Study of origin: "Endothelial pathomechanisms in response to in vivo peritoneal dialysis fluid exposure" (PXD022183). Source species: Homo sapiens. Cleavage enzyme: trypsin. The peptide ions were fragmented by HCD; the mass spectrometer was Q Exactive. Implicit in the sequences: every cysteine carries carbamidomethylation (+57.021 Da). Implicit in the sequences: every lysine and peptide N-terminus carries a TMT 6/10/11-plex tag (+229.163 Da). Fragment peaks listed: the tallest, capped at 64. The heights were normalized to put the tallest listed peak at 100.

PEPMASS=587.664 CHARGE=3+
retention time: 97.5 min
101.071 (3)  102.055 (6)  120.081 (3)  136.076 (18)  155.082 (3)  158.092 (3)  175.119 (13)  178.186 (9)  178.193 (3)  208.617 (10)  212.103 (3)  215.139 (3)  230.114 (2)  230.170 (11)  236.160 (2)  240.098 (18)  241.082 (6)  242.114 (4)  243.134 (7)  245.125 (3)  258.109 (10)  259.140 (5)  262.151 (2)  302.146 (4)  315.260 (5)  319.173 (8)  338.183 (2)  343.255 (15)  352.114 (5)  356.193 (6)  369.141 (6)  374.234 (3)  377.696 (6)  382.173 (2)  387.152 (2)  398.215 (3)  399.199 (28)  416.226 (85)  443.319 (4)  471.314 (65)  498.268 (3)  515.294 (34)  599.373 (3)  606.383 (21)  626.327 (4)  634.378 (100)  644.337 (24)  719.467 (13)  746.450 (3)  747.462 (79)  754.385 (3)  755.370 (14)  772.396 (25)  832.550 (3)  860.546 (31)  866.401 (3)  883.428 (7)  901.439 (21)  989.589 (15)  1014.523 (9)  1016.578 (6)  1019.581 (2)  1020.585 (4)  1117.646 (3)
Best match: IQYLLEQEVPGSR
Estimated probability: 0.99
Elemental formula: C76[13C]4H130N19[15N]O24
Explained intensity: 92%
Backbone bonds with an ion: 12 of 12
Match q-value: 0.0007
Protein: EH domain-containing protein 2 (EHD2, Q9NZN4)
Organism: Homo sapiens
What each peak is:
101.071,imm(Q)
102.055,imm(E)
136.076,imm(Y)
155.082,internal-PG
158.092,y1-NH3
175.119,y1
208.617,y4(2+)
215.139,internal-LE-CO
230.114,internal-EQ-CO
230.170,tag ion
240.098,internal-EQ-H2O
242.114,internal-PGS
243.134,internal-LE
245.125,y2-NH3
258.109,internal-EQ
262.151,y2
302.146,y3-NH3
315.260,a1
319.173,y3
343.255,b1
369.141,internal-EQE-H2O
377.696,y7-H2O(2+)
387.152,internal-EQE
398.215,y4-H2O
399.199,y4-NH3
416.226,y4
443.319,a2
471.314,b2
498.268,y5-NH3
515.294,y5
606.383,a3
626.327,y6-H2O
634.378,b3
644.337,y6
719.467,a4
747.462,b4
754.385,y7-H2O
755.370,y7-NH3
772.396,y7
832.550,a5
860.546,b5
883.428,y8-H2O
901.439,y8
989.589,b6
1014.523,y9
1117.646,b7